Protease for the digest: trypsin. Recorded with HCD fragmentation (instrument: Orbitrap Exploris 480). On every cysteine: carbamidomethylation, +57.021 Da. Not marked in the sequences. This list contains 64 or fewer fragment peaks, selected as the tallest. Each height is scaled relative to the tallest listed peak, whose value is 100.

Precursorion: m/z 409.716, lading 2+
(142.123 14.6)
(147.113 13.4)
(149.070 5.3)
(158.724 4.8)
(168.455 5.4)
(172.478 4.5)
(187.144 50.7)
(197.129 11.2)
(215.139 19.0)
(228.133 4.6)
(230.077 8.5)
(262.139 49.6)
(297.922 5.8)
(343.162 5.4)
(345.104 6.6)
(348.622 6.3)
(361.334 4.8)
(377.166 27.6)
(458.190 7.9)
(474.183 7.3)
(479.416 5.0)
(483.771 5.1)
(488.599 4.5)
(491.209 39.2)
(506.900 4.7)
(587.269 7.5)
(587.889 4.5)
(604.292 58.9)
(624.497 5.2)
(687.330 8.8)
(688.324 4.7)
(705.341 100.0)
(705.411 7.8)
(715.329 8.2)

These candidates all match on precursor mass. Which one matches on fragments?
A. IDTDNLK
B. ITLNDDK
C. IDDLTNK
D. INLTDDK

B

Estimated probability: 0.99
Fragment ions: 147.113 -> y1 | 187.144 -> a2 | 197.129 -> b2-H2O | 215.139 -> b2 | 228.133 -> internal LN | 230.077 -> internal ND | 262.139 -> y2 | 343.162 -> internal LND | 345.104 -> internal NDD | 377.166 -> y3 | 458.190 -> internal LNDD | 474.183 -> y4-NH3 | 491.209 -> y4 | 587.269 -> y5-NH3 | 604.292 -> y5 | 687.330 -> y6-H2O | 705.341 -> y6